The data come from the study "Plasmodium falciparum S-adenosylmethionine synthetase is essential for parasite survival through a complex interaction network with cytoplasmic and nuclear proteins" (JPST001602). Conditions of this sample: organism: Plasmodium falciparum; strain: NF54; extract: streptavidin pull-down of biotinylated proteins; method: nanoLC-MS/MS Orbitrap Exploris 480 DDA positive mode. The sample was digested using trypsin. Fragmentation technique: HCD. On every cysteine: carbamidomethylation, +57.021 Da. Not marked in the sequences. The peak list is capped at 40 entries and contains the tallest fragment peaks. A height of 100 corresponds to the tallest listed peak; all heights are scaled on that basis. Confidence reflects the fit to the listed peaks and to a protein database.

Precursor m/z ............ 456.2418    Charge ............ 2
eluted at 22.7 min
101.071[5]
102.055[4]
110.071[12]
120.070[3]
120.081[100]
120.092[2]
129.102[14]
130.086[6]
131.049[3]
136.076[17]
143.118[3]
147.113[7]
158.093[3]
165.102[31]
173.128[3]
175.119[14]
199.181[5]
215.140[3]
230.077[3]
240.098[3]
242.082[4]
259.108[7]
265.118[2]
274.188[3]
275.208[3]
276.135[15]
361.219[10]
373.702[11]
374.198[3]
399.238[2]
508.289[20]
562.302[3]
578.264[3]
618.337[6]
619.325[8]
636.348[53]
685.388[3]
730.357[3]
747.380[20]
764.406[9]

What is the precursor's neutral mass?
With 1.00728 as the proton mass, (m/z − 1.00728) × 2 = 910.469 Da.

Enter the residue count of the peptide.
Peptide length = 7 residues.

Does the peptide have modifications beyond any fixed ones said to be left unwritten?
No modifications to list.

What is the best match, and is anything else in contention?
{"FQQFSVR": "99%"}

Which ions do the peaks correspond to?
F immonium (120.081) | y5 (636.348) | y4 (508.289) | y6-NH3 (747.380) | b2 (276.135) | y1 (175.119) | y6-H2O(2+) (373.702) | y3 (361.219) | y6 (764.406) | y5-NH3 (619.325) | b2-NH3 (259.108) | y5-H2O (618.337) | Q immonium (101.071) | y1-NH3 (158.093) | y2 (274.188)

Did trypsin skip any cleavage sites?
It has none.